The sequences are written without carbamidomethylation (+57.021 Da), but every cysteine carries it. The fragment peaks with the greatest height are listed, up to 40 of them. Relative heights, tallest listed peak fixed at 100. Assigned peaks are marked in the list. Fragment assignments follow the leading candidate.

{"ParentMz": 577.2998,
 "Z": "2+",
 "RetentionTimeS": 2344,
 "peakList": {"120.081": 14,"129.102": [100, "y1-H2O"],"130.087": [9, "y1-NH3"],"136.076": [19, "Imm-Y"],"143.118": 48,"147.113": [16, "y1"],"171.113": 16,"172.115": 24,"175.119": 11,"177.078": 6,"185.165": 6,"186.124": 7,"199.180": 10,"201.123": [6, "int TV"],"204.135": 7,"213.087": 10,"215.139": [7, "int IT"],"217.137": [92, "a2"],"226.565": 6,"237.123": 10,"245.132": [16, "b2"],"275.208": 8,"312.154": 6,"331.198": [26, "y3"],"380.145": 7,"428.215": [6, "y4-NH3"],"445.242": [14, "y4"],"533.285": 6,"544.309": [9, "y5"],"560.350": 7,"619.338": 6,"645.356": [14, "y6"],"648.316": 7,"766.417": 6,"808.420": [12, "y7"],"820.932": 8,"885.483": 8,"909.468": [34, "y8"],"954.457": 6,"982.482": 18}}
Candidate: MITYTVNPSK [confident]
Modified residues: none
Formula: C51H84N12O16S
Calculated monoisotopic mass: 1152.5849 Da
Precursor error: +0.1 ppm
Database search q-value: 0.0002
Protein's organism: Fervidobacterium pennivorans
Neutral mass: 1152.585 Da

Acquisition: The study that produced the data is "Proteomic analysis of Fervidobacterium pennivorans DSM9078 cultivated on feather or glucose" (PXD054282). The material is from Fervidobacterium pennivorans DSM 9078. Experimental condition: strain: DSM 9078; genome: CP003260. The enzyme used for digestion was trypsin. Analysis was carried out on Orbitrap Exploris 480.